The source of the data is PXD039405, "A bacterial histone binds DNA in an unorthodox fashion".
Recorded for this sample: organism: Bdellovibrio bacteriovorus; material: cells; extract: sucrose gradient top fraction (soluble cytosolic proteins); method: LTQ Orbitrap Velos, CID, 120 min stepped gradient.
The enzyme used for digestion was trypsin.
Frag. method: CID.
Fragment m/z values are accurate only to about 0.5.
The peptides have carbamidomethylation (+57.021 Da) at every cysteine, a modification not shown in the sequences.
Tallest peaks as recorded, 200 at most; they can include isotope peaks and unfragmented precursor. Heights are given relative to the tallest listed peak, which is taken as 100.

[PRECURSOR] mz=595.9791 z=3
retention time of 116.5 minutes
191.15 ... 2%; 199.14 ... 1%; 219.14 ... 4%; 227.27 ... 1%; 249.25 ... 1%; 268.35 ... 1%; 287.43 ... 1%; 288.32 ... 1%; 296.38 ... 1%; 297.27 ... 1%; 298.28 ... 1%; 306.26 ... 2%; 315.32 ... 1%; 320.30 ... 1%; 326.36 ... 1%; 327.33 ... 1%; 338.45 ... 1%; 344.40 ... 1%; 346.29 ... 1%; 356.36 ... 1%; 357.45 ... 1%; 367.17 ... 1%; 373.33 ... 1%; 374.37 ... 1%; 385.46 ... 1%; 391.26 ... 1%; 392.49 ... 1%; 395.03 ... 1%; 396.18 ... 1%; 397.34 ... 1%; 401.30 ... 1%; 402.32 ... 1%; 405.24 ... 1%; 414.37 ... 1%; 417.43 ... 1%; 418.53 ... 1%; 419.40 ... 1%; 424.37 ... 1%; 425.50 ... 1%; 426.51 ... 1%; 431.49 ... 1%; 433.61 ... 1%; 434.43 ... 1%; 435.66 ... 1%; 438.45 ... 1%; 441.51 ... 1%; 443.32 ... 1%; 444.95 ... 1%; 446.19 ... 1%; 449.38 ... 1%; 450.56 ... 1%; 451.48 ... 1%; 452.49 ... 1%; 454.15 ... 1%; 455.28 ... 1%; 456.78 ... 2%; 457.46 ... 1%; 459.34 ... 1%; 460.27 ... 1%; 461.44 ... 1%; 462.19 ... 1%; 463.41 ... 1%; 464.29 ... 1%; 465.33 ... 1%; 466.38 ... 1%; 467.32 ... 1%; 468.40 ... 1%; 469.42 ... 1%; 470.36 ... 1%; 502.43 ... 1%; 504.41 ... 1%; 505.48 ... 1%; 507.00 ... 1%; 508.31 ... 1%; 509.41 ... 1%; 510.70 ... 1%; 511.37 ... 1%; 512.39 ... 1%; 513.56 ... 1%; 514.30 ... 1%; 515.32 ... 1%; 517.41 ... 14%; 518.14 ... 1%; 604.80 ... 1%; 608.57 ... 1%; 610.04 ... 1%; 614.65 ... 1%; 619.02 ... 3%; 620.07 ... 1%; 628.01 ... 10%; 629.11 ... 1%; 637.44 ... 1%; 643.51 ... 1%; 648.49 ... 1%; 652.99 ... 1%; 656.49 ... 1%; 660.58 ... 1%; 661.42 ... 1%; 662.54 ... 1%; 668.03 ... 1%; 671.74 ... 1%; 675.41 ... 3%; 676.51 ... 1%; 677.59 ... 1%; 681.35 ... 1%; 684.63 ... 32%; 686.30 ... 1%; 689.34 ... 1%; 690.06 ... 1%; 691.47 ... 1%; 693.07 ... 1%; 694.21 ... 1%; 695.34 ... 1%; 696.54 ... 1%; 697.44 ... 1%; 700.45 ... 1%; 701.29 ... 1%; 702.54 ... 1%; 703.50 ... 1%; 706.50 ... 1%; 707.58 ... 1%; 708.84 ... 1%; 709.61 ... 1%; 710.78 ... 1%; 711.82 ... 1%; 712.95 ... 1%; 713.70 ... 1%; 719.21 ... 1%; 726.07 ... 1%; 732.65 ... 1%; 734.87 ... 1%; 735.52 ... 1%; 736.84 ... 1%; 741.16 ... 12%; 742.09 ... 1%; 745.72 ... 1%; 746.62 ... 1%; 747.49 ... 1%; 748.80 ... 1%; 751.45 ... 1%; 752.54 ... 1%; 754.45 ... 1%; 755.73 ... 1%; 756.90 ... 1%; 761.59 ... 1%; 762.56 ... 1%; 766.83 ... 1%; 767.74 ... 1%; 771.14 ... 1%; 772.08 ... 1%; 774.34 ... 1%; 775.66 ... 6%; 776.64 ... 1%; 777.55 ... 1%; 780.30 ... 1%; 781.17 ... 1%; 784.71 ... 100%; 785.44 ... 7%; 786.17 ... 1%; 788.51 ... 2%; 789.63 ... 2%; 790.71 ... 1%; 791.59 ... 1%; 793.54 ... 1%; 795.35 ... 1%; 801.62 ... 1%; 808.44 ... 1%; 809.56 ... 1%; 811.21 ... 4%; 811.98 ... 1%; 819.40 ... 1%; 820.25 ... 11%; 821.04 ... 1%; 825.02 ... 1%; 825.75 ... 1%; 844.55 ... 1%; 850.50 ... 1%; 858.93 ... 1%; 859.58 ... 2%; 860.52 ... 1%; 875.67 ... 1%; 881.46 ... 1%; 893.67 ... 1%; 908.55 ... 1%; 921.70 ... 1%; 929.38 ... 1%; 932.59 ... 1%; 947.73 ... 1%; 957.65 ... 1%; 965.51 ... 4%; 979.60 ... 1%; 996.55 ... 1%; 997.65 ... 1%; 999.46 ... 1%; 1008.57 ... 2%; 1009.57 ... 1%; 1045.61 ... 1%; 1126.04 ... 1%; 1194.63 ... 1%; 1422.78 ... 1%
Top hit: FASLIEEHALDWQVK [0.99]
Mods: none; Precursor mass error: +3.2 ppm; Matched intensity: 69%; Backbone bonds with an ion: 6 of 14; Source protein: Cytosol aminopeptidase (pepA, Q6MK58); Neutral mass: 1784.915 Da
Annotation: y5 675.41, y10++ 628.01, y11++ 684.63, y11+++ 456.78, y12++ 741.16, y13++ 784.71, y14++ 820.25, b2 219.14, y10-H2O++ 619.02, y13-H2O++ 775.66, y13-H2O+++ 517.41, y14-H2O++ 811.21, a2 191.15, y5 isotope 676.51